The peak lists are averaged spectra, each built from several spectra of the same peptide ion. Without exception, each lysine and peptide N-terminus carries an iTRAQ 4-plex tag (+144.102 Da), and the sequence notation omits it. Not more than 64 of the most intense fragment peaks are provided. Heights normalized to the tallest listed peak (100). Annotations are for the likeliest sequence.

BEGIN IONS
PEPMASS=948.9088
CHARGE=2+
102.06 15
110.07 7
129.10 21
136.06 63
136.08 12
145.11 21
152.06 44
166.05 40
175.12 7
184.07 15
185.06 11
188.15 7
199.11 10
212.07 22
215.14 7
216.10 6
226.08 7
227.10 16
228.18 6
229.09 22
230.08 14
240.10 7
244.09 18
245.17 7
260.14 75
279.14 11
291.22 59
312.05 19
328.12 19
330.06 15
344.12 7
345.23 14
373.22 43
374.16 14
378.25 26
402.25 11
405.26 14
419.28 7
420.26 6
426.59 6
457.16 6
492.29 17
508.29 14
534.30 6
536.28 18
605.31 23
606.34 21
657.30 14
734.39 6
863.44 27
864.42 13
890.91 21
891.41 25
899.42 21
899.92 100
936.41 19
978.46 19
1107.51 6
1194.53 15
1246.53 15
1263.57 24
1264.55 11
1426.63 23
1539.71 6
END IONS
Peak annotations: 291.22 -> y1+ +K, 378.25 -> y2+ +S, 492.29 -> y3+ +N, 606.34 -> y4+ +N, 734.39 -> y5+ +Q, 863.44 -> y6+ +E, 978.46 -> y7+ +D, 1107.51 -> y8+ +E, 1194.53 -> y9+ +S, 260.14 -> b1+ +D, 373.22 -> b2+ +I, 536.28 -> b3+ +Y, 1263.57 -> y10-H3PO4+, 1426.63 -> y11-H3PO4+, 1539.71 -> y12-H3PO4+, 605.31 -> b4-H3PO4+, 936.41 -> b7-H3PO4+, 345.23 -> a2+, 508.29 -> a3+, 899.92 -> parent-H3PO4++, 229.09 -> internal NN, 102.06 -> Imm-E, 136.08 -> Imm-Y, 145.11 -> cleaved tag
Likeliest peptide: DIYS[Phospho]SEDEQNNSK - very likely; alternatively DIYSS[Phospho]EDEQNNSK - long shot
Same sequence; the site is what is uncertain.
Chemical formula: C69[13C]6H118N19[15N]2O34P; Calculated mass: 1895.8030 Da; Intensity explained: 51%; Residues whose order the peaks leave open: none

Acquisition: The sample material stems from Plasmodium falciparum. MS2 fragmentation method: HCD.